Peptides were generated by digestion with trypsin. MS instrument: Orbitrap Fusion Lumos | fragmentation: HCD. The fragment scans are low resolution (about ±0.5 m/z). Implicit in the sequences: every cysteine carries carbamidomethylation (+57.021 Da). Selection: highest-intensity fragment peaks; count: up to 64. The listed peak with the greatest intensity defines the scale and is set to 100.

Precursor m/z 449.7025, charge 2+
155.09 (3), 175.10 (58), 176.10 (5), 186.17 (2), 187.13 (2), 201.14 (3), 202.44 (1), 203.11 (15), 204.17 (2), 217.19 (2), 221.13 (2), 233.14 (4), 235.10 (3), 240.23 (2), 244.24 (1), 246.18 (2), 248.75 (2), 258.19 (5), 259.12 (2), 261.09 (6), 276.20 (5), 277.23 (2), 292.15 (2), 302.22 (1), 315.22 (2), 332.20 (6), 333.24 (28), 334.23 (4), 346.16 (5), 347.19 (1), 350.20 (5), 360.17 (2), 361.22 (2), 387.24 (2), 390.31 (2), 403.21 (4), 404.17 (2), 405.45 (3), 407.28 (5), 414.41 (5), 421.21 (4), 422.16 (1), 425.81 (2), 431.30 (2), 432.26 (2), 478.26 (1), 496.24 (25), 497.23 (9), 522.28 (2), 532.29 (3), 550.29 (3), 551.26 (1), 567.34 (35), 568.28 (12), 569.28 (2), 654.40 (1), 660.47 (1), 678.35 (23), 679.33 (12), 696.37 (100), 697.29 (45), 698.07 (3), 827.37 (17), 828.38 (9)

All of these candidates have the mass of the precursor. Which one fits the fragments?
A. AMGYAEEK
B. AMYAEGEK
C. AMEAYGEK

Candidate C: AMEAYGEK.

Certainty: very high
Identified fragments: y2 = 276.20; y3 = 333.24; y4 = 496.24; y5 = 567.34; y6 = 696.37; y7 = 827.37; y7^2 = 414.41; b2 = 203.11; b3 = 332.20; b4 = 403.21; y2-H2O = 258.19; y3-H2O = 315.22; y5-NH3 = 550.29; y6-H2O = 678.35; a2 = 175.10; b4 13C = 404.17; y4 13C = 497.23; y5-NH3 13C = 551.26; y5 13C = 568.28; y6 13C = 697.29; y7 13C = 828.38